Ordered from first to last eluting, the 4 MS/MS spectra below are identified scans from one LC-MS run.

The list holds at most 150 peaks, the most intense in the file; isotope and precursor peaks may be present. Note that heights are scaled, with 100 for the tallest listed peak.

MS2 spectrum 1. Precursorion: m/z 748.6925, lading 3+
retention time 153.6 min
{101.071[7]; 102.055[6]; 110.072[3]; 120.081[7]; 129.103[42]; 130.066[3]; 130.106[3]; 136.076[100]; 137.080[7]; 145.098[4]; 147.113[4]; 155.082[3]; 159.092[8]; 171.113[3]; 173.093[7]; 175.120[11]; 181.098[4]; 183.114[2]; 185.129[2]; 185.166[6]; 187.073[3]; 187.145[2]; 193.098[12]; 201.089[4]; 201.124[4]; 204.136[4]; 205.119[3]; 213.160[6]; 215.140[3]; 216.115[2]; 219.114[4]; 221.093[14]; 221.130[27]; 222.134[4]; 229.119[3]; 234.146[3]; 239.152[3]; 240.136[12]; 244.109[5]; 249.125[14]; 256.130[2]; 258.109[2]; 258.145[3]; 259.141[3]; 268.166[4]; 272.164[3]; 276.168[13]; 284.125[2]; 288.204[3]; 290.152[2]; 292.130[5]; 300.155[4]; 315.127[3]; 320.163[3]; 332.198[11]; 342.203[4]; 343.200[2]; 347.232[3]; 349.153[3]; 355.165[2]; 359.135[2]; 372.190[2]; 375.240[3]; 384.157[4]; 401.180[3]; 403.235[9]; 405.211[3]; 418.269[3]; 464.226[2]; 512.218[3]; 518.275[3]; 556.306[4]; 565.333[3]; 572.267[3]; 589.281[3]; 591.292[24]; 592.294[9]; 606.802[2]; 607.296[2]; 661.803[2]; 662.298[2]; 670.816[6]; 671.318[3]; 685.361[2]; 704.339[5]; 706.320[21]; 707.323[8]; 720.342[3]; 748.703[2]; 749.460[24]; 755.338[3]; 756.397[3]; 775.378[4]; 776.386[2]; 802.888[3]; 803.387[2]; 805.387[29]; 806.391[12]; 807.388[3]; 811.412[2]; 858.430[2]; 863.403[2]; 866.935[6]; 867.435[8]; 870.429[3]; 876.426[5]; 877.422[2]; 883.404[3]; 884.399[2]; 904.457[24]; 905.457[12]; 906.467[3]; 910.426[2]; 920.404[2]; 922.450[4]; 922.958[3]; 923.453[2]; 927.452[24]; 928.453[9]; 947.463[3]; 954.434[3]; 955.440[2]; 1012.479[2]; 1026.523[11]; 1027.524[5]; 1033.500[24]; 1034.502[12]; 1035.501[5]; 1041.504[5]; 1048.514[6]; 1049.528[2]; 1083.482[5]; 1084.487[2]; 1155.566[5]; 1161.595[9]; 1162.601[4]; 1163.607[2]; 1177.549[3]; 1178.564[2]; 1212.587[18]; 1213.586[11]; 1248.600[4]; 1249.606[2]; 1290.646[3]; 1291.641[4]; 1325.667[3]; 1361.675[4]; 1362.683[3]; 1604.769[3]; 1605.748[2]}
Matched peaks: 101.07 imm Q; 102.06 imm E; 136.08 imm Y; 137.08 imm Y 13C; 159.09 imm W; 175.12 y1; 193.10 a2; 201.09 internal AE; 201.12 internal EV-CO; 221.09 b2; 229.12 internal EV; 240.14 internal EK-H2O; 258.15 internal EK; 259.14 y2-NH3; 276.17 y2; 292.13 internal YQ; 349.15 internal GYQ; 372.19 internal QKD; 384.16 b3; 405.21 y3; 512.22 b4; 591.29 y4; 592.29 y4 13C; 661.80 b11-H2O^2; 662.30 b11-H2O^2 13C; 670.82 b11^2; 671.32 b11^2 13C; 706.32 y5; 707.32 y5 13C; 720.34 b12^2; 755.34 b6; 802.89 y13^2; 803.39 y13^2 13C; 805.39 y6; 806.39 y6 13C; 807.39 y6 13C2; 866.94 y14^2; 867.44 y14^2 13C; 883.40 b7; 904.46 y7; 905.46 y7 13C; 906.47 y7 13C2; 922.45 y15-NH3^2; 922.96 y15-NH3^2 13C; 923.45 y15-NH3^2 13C2; 954.43 b8; 955.44 b8 13C; 1033.50 y8; 1034.50 y8 13C; 1035.50 y8 13C2; 1083.48 b9; 1084.49 b9 13C; 1161.60 y9; 1162.60 y9 13C; 1163.61 y9 13C2; 1290.65 y10; 1291.64 y10 13C; 1361.68 y11; 1362.68 y11 13C; 1604.77 y13
Candidate peptides: {"YGYQKDQAEKEVVDWETR": "near certain"}
Apparently also in the isolation window: ATLGEVGNAEHMLR (2+, m/z 749.38): 173.09 b2; 288.20 y2; 343.20 b4; 556.31 y4; 870.43 y7; 927.45 y8; 1026.52 y9; 1155.57 y10; 1212.59 y11; 1325.67 y12

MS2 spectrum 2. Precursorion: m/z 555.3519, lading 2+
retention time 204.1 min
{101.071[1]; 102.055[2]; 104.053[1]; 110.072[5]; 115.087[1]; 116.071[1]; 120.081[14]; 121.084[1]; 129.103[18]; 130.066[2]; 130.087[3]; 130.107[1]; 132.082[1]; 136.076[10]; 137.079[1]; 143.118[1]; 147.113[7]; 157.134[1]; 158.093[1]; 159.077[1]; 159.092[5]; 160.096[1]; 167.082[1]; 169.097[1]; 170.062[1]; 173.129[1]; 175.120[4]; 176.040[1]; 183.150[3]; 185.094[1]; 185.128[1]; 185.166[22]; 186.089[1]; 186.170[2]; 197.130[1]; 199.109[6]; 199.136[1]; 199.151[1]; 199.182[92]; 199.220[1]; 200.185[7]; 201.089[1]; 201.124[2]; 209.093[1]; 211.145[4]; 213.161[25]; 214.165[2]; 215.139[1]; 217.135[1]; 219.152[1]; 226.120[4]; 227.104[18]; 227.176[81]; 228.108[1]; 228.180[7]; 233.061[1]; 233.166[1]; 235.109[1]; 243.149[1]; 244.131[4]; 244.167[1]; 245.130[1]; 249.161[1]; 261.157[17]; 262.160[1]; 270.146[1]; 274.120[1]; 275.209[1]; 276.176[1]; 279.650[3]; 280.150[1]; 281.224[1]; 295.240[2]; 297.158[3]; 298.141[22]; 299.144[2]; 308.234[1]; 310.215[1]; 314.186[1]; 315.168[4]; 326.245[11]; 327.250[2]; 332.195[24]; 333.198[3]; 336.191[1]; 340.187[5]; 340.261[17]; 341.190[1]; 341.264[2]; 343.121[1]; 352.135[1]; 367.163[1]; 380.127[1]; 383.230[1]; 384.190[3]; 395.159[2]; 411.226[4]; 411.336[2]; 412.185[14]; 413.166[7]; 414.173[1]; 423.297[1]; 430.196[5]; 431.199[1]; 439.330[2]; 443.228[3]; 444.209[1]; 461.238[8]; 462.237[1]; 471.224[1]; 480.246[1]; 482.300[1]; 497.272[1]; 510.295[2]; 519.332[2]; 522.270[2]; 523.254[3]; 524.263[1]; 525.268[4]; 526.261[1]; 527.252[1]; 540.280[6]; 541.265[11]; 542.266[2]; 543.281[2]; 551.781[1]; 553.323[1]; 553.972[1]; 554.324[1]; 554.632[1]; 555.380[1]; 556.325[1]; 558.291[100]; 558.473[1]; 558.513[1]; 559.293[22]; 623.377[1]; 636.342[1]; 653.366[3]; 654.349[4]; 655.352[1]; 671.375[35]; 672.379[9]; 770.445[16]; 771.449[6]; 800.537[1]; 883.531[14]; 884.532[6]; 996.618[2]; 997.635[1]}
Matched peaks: 102.06 imm E; 129.10 y1-H2O; 130.09 y1-NH3; 130.11 y1-H2O 13C; 147.11 y1; 158.09 internal AN-CO; 183.15 internal LP-CO; 185.17 internal LV-CO; 186.09 internal AN; 186.17 internal LV-CO 13C; 199.11 internal PE-CO; 199.18 a2; 200.19 a2 13C; 201.09 internal EA; 209.09 internal PE-H2O; 211.15 internal LP; 213.16 internal LV; 214.17 internal LV 13C; 227.10 internal PE; 227.18 b2; 228.11 internal PE 13C; 228.18 b2 13C; 244.13 y2-NH3; 261.16 y2; 262.16 y2 13C; 279.65 y5^2; 280.15 y5^2 13C; 298.14 internal PEA; 299.14 internal PEA 13C; 308.23 b3-H2O; 314.19 y3-H2O; 315.17 y3-NH3; 326.25 b3; 327.25 b3 13C; 332.20 y3; 333.20 y3 13C; 336.19 y6^2; 340.19 internal LPE; 341.19 internal LPE 13C; 411.23 internal LPEA; 411.34 a4; 412.19 internal PEAN; 423.30 internal VILP; 439.33 b4; 443.23 y4-H2O; 444.21 y4-NH3; 461.24 y4; 540.28 y5-H2O; 541.27 y5-NH3; 542.27 y5-NH3 13C; 558.29 y5; 559.29 y5 13C; 653.37 y6-H2O; 654.35 y6-NH3; 655.35 y6-NH3 13C; 671.38 y6; 672.38 y6 13C; 883.53 y8; 884.53 y8 13C; 996.62 y9
Candidate peptides: {"LLVILPEANK": "near certain"}

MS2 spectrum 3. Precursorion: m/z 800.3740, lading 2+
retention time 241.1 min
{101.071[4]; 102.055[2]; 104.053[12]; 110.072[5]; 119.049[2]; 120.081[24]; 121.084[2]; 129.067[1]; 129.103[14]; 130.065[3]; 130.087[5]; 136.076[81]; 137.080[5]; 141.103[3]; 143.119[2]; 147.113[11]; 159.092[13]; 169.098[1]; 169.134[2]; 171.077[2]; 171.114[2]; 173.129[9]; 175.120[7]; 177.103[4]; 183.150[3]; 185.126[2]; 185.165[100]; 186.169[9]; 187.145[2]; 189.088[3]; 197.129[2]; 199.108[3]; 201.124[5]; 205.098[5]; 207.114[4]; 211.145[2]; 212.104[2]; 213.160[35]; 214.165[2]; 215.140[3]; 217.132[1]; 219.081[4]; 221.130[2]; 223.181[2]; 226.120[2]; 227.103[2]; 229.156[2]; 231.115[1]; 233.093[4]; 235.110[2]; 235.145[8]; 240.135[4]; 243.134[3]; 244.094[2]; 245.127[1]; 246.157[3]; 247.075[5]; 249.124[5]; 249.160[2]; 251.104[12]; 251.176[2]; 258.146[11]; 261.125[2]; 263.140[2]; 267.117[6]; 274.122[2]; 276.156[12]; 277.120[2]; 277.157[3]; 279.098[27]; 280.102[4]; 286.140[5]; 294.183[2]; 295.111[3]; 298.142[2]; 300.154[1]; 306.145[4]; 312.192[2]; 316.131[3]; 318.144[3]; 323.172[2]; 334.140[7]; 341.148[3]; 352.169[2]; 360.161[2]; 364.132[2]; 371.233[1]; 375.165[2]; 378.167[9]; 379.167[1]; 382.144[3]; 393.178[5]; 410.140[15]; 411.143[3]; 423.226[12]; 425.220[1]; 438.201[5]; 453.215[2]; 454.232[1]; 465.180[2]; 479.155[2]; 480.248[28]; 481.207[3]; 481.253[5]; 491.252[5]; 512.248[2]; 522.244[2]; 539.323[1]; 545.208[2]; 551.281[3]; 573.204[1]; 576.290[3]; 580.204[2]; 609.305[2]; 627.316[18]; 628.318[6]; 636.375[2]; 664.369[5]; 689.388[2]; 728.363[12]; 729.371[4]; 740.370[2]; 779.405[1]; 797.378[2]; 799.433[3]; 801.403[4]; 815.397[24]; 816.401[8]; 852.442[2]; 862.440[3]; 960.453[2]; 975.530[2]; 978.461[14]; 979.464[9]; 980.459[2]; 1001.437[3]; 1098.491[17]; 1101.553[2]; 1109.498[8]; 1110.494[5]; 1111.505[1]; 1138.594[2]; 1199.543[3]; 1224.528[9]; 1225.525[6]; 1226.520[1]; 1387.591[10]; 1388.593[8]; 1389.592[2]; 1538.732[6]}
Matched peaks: 102.06 imm E; 104.05 imm M; 120.08 imm F; 121.08 imm F 13C; 129.10 y1-H2O; 130.09 y1-NH3; 136.08 imm Y; 137.08 imm Y 13C; 147.11 y1; 171.08 internal ST-H2O; 177.10 internal FG-CO; 185.17 a2; 186.17 a2 13C; 189.09 internal ST; 205.10 internal FG; 213.16 b2; 214.17 b2 13C; 219.08 internal DM-CO; 221.13 internal TF-CO; 231.12 internal TF-H2O; 233.09 internal YS-H2O; 235.15 internal VY-CO; 247.08 internal DM; 249.12 internal TF; 251.10 internal YS; 258.15 y2-H2O; 263.14 internal VY; 267.12 internal MY-CO; 276.16 y2; 277.12 internal FE; 277.16 y2 13C; 279.10 internal YD; 280.10 internal YD 13C; 295.11 internal MY; 306.15 internal TFG; 316.13 internal GFE-H2O; 334.14 internal GFE; 352.17 internal FGF; 364.13 internal MYS-H2O; 378.17 internal VYD; 379.17 internal VYD 13C; 382.14 internal MYS; 393.18 internal STFG; 410.14 internal YDM; 411.14 internal YDM 13C; 423.23 y3; 453.22 internal TFGF; 480.25 y4; 481.21 internal FGFE; 481.25 y4 13C; 491.25 b4; 573.20 internal YDMY; 609.31 y5-H2O; 627.32 y5; 628.32 y5 13C; 728.36 y6; 729.37 y6 13C; 797.38 y7-H2O; 815.40 y7; 816.40 y7 13C; 960.45 y8-H2O; 978.46 y8; 979.46 y8 13C; 980.46 y8 13C2; 1109.50 y9; 1110.49 y9 13C; 1111.51 y9 13C2; 1224.53 y10; 1225.53 y10 13C; 1226.52 y10 13C2; 1387.59 y11; 1388.59 y11 13C; 1389.59 y11 13C2
Candidate peptides: {"LVYDMYSTFGFEK": "near certain"}

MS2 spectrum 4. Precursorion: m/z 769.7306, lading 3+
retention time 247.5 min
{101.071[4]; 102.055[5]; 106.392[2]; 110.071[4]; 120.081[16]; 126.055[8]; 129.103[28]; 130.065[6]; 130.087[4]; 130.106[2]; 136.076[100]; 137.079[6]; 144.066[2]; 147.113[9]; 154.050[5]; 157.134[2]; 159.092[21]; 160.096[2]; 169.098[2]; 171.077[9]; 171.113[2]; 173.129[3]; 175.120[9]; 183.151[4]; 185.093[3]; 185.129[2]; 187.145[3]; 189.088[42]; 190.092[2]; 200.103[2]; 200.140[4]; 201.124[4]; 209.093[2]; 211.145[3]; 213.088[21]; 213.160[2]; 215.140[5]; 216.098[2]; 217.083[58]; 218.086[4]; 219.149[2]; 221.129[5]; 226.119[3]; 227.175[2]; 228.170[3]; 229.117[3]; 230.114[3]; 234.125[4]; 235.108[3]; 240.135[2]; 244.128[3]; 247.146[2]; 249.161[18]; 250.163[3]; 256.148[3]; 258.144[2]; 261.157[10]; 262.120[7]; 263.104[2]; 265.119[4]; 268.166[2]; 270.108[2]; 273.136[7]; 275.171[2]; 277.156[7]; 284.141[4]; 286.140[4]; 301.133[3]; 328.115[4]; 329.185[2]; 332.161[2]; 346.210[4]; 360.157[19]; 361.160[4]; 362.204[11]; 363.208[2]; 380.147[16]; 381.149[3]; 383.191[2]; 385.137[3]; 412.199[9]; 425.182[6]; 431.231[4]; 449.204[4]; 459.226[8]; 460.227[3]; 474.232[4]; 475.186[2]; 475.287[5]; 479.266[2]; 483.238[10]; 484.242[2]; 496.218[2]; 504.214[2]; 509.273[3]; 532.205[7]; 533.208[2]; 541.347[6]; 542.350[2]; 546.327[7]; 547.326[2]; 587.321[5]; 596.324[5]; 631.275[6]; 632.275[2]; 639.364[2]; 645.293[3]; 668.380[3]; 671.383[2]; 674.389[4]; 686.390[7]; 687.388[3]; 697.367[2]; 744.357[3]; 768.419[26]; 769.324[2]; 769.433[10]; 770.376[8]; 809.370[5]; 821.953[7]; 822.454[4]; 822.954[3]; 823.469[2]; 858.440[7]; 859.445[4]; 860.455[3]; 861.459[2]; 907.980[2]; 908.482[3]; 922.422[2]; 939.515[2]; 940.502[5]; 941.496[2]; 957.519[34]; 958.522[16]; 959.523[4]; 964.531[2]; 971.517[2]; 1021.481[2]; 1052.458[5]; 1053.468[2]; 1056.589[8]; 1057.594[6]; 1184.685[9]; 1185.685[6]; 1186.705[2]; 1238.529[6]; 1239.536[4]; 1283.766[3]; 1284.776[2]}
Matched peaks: 101.07 imm Q; 102.06 imm E; 120.08 imm F; 129.10 y1-H2O; 130.09 y1-NH3; 130.11 y1-H2O 13C; 136.08 imm Y; 137.08 imm Y 13C; 147.11 y1; 157.13 internal AL-CO; 159.09 imm W; 160.10 imm W 13C; 171.11 internal LG; 185.09 internal DP-CO; 185.13 internal AL; 187.15 internal LT-CO; 189.09 a2; 190.09 a2 13C; 200.10 internal QA; 213.09 internal DP; 215.14 internal LT; 216.10 internal TN; 217.08 b2; 218.09 b2 13C; 219.15 internal FV-CO; 228.17 internal VK; 235.11 internal DF-CO; 244.13 y2-NH3; 247.15 internal FV; 249.16 internal YL-CO; 250.16 internal YL-CO 13C; 256.15 internal PW-CO; 261.16 y2; 263.10 internal DF; 270.11 internal GDP; 277.16 internal YL; 284.14 internal PW; 286.14 internal LGD; 328.12 internal DPD; 329.19 y6-NH3^2; 360.16 internal PDF; 361.16 internal PDF 13C; 362.20 y3; 363.21 y3 13C; 380.15 b3; 381.15 b3 13C; 383.19 internal LGDP; 385.14 internal GDPD; 412.20 internal PWQ; 449.20 internal YLGD; 459.23 internal PDFV; 460.23 internal PDFV 13C; 475.19 internal DPDF; 475.29 y4; 479.27 y8^2; 483.24 internal PWQA; 484.24 internal PWQA 13C; 546.33 y5; 547.33 y5 13C; 587.32 internal PDFVK; 596.32 internal PWQAL; 674.39 y6; 686.39 internal PDFVKV; 687.39 internal PDFVKV 13C; 697.37 internal PWQALT; 821.95 y14^2; 822.45 y14^2 13C; 822.95 y14^2 13C2; 907.98 y16^2; 908.48 y16^2 13C; 939.52 y8-H2O; 957.52 y8; 958.52 y8 13C; 959.52 y8 13C2; 1056.59 y9; 1057.59 y9 13C; 1184.69 y10; 1185.69 y10 13C
Candidate peptides: {"SEYLGDPDFVKVPWQALTNK": "near certain"}

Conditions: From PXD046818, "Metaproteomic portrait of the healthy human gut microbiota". Conditions of this sample: organism: human gut metagenome; material: feces; clinical group: healthy. The proteins underwent trypsin digestion. Tandem mass spectra were obtained on orbitrap by means of HCD fragmentation.